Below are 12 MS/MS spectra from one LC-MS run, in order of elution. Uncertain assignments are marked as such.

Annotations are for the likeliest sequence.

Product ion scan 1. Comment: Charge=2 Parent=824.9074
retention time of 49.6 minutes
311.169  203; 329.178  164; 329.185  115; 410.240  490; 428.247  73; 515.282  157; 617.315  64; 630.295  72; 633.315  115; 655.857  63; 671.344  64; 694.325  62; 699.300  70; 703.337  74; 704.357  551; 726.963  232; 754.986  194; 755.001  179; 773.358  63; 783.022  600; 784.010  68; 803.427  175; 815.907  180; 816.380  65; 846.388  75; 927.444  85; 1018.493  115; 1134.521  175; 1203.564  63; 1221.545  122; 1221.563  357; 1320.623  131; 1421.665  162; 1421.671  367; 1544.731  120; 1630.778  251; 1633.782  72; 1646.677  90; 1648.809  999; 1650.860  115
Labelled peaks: y5 633.32, y6 704.36, y7 803.43, y10 1134.52, y11 1221.56, y12 1320.62, y13 1421.67, b3 329.19, b4 428.25, b5 515.28, b8 846.39, y11-H2O 1203.56, b3-H2O 311.17, b4-H2O 410.24, b9-H2O 927.44, precursor-H2O++ 815.91, precursor-NH3++ 816.38, precursor 1648.81
ID: NITVSDDTVANTVD(+57.02)K (confidence 40%); NITVSDDTVANTVDK(+57.02) (confidence 35%)
These differ only in where the modification sits.

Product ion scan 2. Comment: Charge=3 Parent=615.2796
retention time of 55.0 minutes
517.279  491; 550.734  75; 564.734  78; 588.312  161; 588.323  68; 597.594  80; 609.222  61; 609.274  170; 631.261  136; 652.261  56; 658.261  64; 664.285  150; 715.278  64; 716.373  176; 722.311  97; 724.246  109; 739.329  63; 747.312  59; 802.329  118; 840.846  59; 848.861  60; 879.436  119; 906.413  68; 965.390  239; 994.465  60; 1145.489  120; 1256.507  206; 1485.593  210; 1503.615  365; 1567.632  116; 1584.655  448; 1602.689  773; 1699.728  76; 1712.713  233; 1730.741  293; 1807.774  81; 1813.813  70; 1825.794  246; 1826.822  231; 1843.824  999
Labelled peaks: y4 517.28, y5 588.31, y6 716.37, y7 879.44, y8 994.47, y10++ 631.26, y13 1503.62, y14 1602.69, y15 1730.74, b7 722.31, b9 965.39, b11 1256.51, y11-NH3++ 658.26, y12-NH3++ 715.28, y13-H2O 1485.59, y14-H2O 1584.66, y15-H2O 1712.71, precursor-H2O+++ 609.27, precursor 1843.82
ID: IQVGNADQDYQAPSWK, carrying an aluminium ion in place of three protons (+23.958 Da) at an undetermined site (confidence 90%)

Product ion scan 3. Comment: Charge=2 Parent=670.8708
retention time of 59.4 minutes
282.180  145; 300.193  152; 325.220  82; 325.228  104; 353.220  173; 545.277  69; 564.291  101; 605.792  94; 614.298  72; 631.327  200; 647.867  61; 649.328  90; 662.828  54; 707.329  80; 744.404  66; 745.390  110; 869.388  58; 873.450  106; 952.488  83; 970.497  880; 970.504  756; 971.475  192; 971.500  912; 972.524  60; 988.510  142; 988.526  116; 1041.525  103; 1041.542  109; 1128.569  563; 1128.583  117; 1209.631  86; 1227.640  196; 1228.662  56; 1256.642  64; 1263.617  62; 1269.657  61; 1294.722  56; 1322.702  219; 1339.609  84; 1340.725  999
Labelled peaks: none made
ID: no confident match

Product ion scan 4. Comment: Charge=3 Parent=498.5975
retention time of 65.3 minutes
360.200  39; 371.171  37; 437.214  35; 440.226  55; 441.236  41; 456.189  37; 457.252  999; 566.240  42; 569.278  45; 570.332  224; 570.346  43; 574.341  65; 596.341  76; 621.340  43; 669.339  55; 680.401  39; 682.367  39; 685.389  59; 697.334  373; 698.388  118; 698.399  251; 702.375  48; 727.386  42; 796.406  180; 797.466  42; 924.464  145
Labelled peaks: y3 360.20, y4 457.25, y5 570.33, y6 698.40, y7 797.47, y11++ 574.34, b8 697.33, b9 796.41, b10 924.46, y4-NH3 440.23, b7-H2O 566.24, a8 669.34
ID: AGSMPT(-18.01)GLVQIPNAR (confidence 35%)

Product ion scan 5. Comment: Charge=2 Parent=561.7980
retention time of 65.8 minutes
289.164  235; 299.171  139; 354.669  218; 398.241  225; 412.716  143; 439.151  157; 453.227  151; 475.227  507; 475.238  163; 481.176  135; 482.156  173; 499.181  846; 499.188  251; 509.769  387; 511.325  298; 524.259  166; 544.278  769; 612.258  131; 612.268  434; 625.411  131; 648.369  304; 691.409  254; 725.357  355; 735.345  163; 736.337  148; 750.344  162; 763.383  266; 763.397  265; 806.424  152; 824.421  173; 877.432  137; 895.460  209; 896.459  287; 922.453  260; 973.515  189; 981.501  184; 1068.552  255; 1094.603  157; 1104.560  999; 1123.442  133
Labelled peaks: y2 289.16, y4 499.18, y5 612.27, y6 725.36, y7 824.42, y7++ 412.72, y8 895.46, b3 299.17, b4 398.24, b5 511.33, b7 763.40, y4-H2O 481.18, y4-NH3 482.16, y6-NH3++ 354.67, y7-H2O 806.42
ID: NLAVLLDANR, carrying an aluminium ion in place of three protons (+23.958 Da) at an undetermined site (confidence 90%)

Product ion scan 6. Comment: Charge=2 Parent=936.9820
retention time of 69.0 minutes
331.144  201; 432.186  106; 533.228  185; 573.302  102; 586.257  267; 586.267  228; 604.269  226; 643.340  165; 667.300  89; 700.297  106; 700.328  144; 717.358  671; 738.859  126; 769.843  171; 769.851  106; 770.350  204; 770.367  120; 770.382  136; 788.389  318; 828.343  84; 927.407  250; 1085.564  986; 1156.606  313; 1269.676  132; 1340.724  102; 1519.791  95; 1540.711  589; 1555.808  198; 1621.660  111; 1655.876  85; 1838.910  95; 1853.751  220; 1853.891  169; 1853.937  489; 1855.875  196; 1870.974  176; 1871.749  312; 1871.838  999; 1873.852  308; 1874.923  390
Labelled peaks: y6 643.34, y10 1085.56, y11 1156.61, y12 1269.68, y13 1340.72, y15 1555.81, b3 432.19, b4 533.23, b5 604.27, b6 717.36, b7 788.39, b5-H2O 586.27, b6-NH3 700.33, b7-H2O 770.38
ID: W(+31.99)VNTAIAPM(+15.99)VVGDNLPK (confidence 40%)

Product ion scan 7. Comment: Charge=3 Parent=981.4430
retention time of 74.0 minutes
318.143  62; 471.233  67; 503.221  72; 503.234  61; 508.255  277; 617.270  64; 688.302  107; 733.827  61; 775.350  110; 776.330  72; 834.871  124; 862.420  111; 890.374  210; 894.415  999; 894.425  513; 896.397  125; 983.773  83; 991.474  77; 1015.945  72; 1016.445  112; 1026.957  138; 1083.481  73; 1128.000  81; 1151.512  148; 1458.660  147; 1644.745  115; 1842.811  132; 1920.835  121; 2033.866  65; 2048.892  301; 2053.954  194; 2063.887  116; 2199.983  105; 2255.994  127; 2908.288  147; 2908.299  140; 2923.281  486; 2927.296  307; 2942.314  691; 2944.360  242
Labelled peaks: y4 508.26, y7 894.42, y9 1151.51, y11++ 733.83, y13++ 834.87, y15 1842.81, y17++ 1026.96, y19++ 1128.00, b3 318.14, b5 503.23, b6 617.27, b7 688.30, b8 775.35, b9 890.37, b18 1920.84, b19 2048.89, y8-NH3++ 503.22, b11-NH3 1083.48, b15-H2O 1458.66, b16-H2O 1644.75, b21-NH3 2199.98, precursor 2942.31
ID: SMVNANASDPLSSTTWEEQPAW(+31.99)SVM(+15.99)R (confidence 85%)
Residues whose order the peaks leave open: S1-V3, N4-A5, P10-L11, W16-E17, P20-W22, S23-R26

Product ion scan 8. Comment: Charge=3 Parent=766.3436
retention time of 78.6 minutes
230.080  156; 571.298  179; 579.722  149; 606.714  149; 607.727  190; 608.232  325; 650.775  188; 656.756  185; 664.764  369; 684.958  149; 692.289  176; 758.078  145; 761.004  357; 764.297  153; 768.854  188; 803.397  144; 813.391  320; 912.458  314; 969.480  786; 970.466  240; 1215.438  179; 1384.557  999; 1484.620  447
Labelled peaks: y8 813.39, y9 912.46, y10 969.48, b2 230.08, b10++ 579.72, b11 1215.44, b11++ 608.23, b12++ 664.76, b14 1484.62
ID: DNGHQGEW(+15.99)M(+15.99)AGLGVGFNFGGSK (confidence 25%); DNGH(+15.99)QGEWM(+15.99)AGLGVGFNFGGSK (confidence 10%)
These differ only in where the modification sits.

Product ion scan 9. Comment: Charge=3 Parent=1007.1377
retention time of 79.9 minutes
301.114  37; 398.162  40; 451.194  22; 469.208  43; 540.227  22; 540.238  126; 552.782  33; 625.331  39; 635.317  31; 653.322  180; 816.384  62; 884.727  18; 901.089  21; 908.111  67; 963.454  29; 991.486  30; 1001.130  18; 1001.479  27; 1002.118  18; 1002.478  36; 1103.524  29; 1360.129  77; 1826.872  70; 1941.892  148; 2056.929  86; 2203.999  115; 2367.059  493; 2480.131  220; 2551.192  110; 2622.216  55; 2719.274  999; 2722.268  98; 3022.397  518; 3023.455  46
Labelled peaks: y9 991.49, y10++ 552.78, y16 1826.87, y17 1941.89, y18 2056.93, y19 2204.00, y20 2367.06, y21 2480.13, y22 2551.19, y23 2622.22, y24 2719.27, y24++ 1360.13, b4 301.11, b5 398.16, b6 469.21, b7 540.24, b8 653.32, b9 816.38, b10 963.45, b6-H2O 451.19, b8-H2O 635.32, a8 625.33, precursor-H2O+++ 1001.13
ID: GGGEPAAIYFDN(+0.98)SQTGWYLGMDKDGQLK (confidence 85%)
Residues whose order the peaks leave open: G1-E4, S13-Y18, G20-K28

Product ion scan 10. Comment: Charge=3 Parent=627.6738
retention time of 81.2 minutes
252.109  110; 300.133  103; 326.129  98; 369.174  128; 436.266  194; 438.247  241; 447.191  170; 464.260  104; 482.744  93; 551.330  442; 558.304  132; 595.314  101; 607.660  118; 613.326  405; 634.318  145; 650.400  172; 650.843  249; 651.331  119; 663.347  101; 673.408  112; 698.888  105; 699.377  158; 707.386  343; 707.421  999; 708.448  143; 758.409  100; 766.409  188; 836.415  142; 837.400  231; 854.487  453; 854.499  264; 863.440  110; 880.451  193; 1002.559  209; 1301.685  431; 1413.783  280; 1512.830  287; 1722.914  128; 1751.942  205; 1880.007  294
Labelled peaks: y4 438.25, y5 551.33, y6 650.40, y7 707.42, y8 854.49, y10++ 558.30, y13++ 650.84, y14++ 707.39, y15 1512.83, b4 369.17, b9 766.41, b10 880.45
ID: AS(-18.01)EVVIGGANFFGVLGHPK (confidence 55%); ASE(-18.01)VVIGGANFFGVLGHPK (confidence 35%)
These differ only in where the modification sits.

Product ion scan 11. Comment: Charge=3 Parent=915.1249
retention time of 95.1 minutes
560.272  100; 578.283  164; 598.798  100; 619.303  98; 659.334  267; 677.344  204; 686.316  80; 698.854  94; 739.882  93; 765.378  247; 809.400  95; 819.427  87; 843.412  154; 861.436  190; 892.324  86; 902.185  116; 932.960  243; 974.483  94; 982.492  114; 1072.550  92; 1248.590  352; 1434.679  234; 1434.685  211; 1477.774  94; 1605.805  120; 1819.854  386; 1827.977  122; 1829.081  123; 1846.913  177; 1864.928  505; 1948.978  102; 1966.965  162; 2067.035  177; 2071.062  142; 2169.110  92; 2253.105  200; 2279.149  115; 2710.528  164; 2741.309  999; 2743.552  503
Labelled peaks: y6 765.38, y10 1248.59, y12 1434.69, y16 1864.93, y16++ 932.96, y20 2253.11, b5 578.28, b6 677.34, y5-NH3 619.30, y16-H2O 1846.91, y17-H2O++ 974.48, b5-H2O 560.27, b6-H2O 659.33, b8-H2O 861.44
ID: VDYLSVTTPYGISVSD(-18.01)WIEQTYPK (confidence 20%); VDYLSVTTPYGISVS(-18.01)DWIEQTYPK (confidence 15%)
These differ only in where the modification sits.

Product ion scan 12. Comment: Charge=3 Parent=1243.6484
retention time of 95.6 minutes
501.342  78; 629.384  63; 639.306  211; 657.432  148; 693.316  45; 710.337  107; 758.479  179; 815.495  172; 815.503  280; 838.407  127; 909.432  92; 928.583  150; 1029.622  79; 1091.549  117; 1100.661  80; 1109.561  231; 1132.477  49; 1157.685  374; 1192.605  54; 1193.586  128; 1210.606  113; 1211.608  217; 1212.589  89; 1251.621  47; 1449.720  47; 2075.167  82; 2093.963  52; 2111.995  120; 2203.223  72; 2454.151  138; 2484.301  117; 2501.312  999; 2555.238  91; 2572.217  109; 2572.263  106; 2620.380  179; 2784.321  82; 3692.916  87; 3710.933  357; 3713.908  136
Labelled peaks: y5 501.34, y7 657.43, y8 758.48, y9 815.50, y10 928.58, y11 1029.62, y12 1100.66, y13 1157.69, y21 2075.17, y22 2203.22, y25 2620.38, b6 639.31, b7 710.34, b8 838.41, b9 909.43, b11 1109.56, b12 1210.61, b19 2112.00, b23 2572.26, y24-H2O 2501.31, b7-NH3 693.32, b11-H2O 1091.55, b12-H2O 1192.61, b12-NH3 1193.59, b19-H2O 2093.96, b23-NH3 2555.24, b26-NH3 2784.32
ID: NADPQLAQATVTW(+15.99)NQNTNQFTLVGATIGTGVLAVAK (confidence 35%)

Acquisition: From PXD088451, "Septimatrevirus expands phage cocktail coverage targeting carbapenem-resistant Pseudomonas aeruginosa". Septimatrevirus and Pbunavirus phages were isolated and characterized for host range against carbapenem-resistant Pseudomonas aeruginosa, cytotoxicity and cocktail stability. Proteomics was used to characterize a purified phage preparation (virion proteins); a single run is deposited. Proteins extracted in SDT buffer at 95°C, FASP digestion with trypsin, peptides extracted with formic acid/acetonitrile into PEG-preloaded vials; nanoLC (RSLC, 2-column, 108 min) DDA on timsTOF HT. The peptides result from digestion with trypsin. Instrument = timsTOF HT.